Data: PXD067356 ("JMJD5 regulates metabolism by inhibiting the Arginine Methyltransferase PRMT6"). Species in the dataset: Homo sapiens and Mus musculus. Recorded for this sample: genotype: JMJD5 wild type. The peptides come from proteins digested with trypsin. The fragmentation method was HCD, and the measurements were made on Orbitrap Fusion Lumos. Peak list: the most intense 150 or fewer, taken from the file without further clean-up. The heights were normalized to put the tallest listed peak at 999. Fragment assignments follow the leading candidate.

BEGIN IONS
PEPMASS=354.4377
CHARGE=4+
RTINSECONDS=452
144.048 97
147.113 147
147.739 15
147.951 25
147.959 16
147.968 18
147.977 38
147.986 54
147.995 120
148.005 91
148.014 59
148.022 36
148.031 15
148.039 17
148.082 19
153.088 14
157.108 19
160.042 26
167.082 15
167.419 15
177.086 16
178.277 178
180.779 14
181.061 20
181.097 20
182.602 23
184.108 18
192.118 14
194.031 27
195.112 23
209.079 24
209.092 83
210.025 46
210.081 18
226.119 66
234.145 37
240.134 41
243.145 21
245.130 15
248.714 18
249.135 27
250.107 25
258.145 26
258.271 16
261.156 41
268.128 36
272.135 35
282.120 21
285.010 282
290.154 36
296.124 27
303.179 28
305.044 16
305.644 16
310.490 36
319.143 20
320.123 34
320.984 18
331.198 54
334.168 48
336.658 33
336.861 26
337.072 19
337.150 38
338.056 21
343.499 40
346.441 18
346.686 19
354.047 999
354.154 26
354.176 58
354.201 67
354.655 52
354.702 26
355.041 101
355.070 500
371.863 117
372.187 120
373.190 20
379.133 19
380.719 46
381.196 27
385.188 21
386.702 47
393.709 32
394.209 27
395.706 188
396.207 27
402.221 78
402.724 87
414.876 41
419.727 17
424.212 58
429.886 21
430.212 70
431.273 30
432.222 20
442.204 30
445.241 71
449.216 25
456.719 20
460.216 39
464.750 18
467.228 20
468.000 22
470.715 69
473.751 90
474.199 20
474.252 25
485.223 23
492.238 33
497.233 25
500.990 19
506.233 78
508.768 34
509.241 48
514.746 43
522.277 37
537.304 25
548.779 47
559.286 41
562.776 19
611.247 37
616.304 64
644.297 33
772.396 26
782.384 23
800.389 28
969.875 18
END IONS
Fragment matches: y1 = 147.113, b2-NH3 = 226.119, y2 = 234.145, b2 = 243.145, y3 = 331.198, b3 = 372.187, b3 isotope = 373.190, y7-H2O++ = 386.702, y7++ = 395.706, y7++ isotope = 396.207, y8++ = 445.241, internal ERSS = 460.216, y9-H2O++ = 464.750, y9++ = 473.751, y9++ isotope = 474.252, b5-NH3 = 509.241, y10++ = 522.277, y7-H2O = 772.396
Top candidate: NKEPGVERSSPSK (0.99)
Modified residues: none | Theoretical neutral mass: 1413.7212 Da | Precursor error: +0.3 ppm | Matched intensity: 16% | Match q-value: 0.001 | Taxon: Homo sapiens | Observed mass: 1413.722 Da | Order not shown by the fragments: N1-K2, E7-S10